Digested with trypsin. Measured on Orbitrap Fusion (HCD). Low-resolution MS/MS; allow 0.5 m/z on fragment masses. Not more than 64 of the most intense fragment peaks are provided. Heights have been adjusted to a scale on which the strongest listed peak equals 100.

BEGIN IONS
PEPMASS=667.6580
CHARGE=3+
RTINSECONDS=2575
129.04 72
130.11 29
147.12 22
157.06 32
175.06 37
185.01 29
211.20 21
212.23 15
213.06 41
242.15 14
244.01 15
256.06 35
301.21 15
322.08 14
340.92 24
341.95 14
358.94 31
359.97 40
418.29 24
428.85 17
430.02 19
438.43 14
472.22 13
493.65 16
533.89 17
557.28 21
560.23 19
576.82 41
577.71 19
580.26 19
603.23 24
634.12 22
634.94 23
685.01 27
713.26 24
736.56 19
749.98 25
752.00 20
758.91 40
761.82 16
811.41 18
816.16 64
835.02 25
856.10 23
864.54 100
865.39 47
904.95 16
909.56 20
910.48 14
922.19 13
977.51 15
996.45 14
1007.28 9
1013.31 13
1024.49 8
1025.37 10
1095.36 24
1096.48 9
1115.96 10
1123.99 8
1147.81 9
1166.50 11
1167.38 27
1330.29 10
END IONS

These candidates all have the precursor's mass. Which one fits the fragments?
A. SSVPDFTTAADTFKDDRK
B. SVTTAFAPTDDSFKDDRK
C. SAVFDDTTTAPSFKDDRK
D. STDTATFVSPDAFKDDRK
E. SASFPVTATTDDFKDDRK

A, i.e. SSVPDFTTAADTFKDDRK. Matching the b and y ions to the spectrum gives 13 for A, 2 for B, 5 for C, 6 for D and 4 for E.

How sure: high, 99%
Explained peaks:
  864.54 y15(2+)
  129.04 y1-18
  816.16 y14(2+)
  576.82 y15(3+)
  175.06 b2
  256.06 b3-18
  157.06 b2-18
  685.01 y12(2+)
  418.29 y3
  1095.36 y9
  147.12 y1
  634.12 y11(2+)
  909.56 y7
  977.51 b10
  910.48 y7+i
  1166.50 y10
  1096.48 y9+i
  1024.49 y8